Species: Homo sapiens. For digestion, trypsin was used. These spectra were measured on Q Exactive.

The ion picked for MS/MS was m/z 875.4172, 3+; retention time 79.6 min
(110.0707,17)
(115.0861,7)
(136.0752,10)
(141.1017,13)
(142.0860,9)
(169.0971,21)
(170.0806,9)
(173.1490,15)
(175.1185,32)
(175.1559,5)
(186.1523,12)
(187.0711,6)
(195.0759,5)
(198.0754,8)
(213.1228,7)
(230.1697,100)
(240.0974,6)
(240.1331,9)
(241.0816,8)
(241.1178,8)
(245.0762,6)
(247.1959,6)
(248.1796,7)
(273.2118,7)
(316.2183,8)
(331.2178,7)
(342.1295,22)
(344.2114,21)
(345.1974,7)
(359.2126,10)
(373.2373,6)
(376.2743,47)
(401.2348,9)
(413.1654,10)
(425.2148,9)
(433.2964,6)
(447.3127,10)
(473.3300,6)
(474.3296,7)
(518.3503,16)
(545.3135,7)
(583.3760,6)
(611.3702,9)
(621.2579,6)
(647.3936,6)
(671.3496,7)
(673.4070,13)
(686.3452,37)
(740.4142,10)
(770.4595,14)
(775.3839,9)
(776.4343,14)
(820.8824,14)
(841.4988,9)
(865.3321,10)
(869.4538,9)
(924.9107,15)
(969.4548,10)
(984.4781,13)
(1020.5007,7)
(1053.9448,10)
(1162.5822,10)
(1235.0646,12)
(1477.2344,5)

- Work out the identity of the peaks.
  376.2743 -> y1 +K[+229.1629]; 447.3127 -> y2 +A; 518.3503 -> y3 +A; 647.3936 -> y4 +E; 776.4343 -> y5 +E; 1020.5007 -> y7 +ED; 820.8824 -> y12(2+); 344.2114 -> b1 +[+229.1629]-N; 401.2348 -> b2 +G; 611.3702 -> b4 +PL; 740.4142 -> b5 +E; 869.4538 -> b6 +E; 984.4781 -> b7 +D; 924.9107 -> b14(2+); 1053.9448 -> b16(2+) +EE; 316.2183 -> a1; 373.2373 -> a2; 583.3760 -> a4; 136.0752 -> imm. Y; 230.1697 -> cleaved tag

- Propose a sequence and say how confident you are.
  [+229.1629]-NGPLEEDGERYDEDEEAAK[+229.1629]
ID confidence: 99%

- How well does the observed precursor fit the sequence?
  Calculation gives m/z 875.4170, hence an error of +0.2 ppm.

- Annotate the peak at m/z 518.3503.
  For m/z 518.3503, the assignment is y3: the last 3 residues (AAK), charge 1+.

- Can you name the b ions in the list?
  b1, b2, b4, b5, b6, b7, b14 and b16.